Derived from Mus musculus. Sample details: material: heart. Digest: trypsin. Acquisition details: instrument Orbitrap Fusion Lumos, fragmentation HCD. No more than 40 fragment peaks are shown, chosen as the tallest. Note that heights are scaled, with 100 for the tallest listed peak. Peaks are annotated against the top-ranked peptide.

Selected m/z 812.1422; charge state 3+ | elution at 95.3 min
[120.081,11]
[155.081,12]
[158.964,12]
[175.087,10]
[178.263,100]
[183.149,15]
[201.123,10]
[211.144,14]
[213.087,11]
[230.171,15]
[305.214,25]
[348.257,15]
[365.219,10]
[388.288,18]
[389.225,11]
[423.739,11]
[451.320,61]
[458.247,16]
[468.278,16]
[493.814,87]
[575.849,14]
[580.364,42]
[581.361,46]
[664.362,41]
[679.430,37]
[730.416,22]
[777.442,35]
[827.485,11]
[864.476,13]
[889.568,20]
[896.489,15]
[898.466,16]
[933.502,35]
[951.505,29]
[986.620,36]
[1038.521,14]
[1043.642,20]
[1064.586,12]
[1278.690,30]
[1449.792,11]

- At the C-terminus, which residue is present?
  Lysine, K.

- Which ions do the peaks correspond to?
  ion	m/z
y6(2+)	493.814
y1	451.320
y2	580.364
b4	664.362
y3	679.430
y6	986.620
b5	777.442
b7-H2O	933.502
b10	1278.690
b7	951.505
whole tag	305.214
y5	889.568
y7	1043.642
internal-PL-CO	183.149
internal-PL	211.144
b6	864.476
b8	1064.586
internal-GP	155.081
internal-LGPP	365.219
internal-LS	201.123

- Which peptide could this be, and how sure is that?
  (+304.21)-NTSGLSSLVDLGPPLVEK(+304.21) (99%)

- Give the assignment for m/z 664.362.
  m/z 664.362: b4, the first 4 residues (NTSG), charge 1+.

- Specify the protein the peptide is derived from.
  Sickle tail protein (Skt, A2AQ25), residues 526 to 543; the same sequence is also encoded elsewhere (other genes: 1).

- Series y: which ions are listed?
  y1, y2, y3, y5, y6 and y7.

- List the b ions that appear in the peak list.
  b4, b5, b6, b7, b8 and b10.